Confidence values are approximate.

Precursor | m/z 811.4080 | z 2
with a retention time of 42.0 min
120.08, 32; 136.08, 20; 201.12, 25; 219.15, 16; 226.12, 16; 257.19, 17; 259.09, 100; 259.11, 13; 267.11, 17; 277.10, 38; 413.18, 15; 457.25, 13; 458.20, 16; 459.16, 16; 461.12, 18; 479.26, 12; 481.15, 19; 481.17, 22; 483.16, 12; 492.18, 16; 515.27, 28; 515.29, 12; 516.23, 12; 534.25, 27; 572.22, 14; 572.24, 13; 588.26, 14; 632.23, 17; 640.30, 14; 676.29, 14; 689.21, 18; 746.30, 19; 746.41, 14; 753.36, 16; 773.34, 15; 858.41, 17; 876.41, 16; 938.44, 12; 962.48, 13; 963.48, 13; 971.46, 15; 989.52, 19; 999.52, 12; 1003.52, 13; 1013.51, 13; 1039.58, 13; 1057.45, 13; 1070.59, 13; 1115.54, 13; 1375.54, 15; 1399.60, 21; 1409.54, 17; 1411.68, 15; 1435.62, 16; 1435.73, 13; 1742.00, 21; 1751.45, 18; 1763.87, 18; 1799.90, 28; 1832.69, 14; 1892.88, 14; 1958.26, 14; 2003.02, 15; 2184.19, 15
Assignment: LLDDNFASIVTGVEE, probable
Monoisotopic mass: 1620.7883 Da
Precursor mass error: +8.1 ppm
Share of listed intensity explained: 30%
Measured neutral mass: 1620.801 Da
Residues the ladder does not order: L1-D4, N5-S8, T11-V13
Fragment assignments: y2 at 277.10, y5 at 534.25, y7 at 746.41, b4 at 457.25, b8 at 876.41, b9 at 989.52, y2-H2O at 259.09, y5-H2O at 516.23, b8-H2O at 858.41, b9-H2O at 971.46, b10-H2O at 1070.59, LDDN internal at 458.20, DDNF internal at 492.18, immonium F at 120.08

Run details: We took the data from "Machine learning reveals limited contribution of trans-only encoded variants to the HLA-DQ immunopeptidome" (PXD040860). The specimen is from Homo sapiens. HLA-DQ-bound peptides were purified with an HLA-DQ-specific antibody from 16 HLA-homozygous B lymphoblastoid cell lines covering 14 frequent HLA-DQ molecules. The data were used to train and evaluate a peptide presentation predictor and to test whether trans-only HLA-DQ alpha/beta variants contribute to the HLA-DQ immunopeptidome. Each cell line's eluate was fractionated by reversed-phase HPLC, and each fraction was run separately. The sample: run type: fraction series; strain: IHW09090; material: HLA-homozygous B lymphoblastoid cells; medium: RPMI with 15% fetal bovine serum and sodium pyruvate; extract: HLA-DQ-bound peptides (SPVL3 antibody affinity eluate); fraction: RP-HPLC fraction 25. Protease: none. The measurements were made on TripleTOF 5600.